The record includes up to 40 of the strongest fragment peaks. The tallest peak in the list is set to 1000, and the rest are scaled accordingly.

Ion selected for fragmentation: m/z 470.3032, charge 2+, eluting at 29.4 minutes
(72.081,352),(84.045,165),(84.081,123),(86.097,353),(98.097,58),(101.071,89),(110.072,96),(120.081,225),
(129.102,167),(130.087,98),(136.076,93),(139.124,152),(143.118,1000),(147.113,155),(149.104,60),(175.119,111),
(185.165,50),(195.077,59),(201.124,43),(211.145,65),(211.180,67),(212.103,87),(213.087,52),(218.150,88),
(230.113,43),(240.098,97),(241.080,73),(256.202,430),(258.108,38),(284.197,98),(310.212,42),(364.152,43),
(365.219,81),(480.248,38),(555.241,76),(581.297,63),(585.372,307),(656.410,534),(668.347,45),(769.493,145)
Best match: [+57.0215]-IIAPLVTR
Match probability: 0.85
Lower-ranked matches: other - 0.15
Chemical formula: C43H78N12O11; Error: +0.6 ppm; Matched intensity: 58%; Backbone bonds with an ion: 4 of 7; Taxon: Mus musculus; Stretches of unproven order: P4-T7
Fragment matches:
Imm-V 72.081
Imm-L/I 86.097
a1 143.118
y1 175.119
internal VT 201.124
internal PL 211.145
a2 256.202
b2 284.197
internal PLV 310.212
y5 585.372
y6 656.410
y7 769.493

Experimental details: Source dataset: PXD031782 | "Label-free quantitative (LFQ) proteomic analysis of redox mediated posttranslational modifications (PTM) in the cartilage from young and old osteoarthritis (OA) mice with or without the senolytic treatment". The sample material stems from Mus musculus. The study asks whether intra-articular senolytic treatment (UBX0101, a p53/MDM2 interaction inhibitor) changes oxidative post-translational modifications (advanced glycation and lipoxidation end products) and protein abundance in knee joint cartilage of young and aged mice with surgically induced osteoarthritis. Young (10 week) and aged (19 month) male mice received anterior cruciate ligament transection and then vehicle or UBX0101 injections, and cartilage proteins were analysed by label-free proteomics. Recorded for this sample: strain: C57BL/6; material: knee joint cartilage; health: osteoarthritis (anterior cruciate ligament transection). Cleavage enzyme: trypsin. Instrument: Q Exactive HF.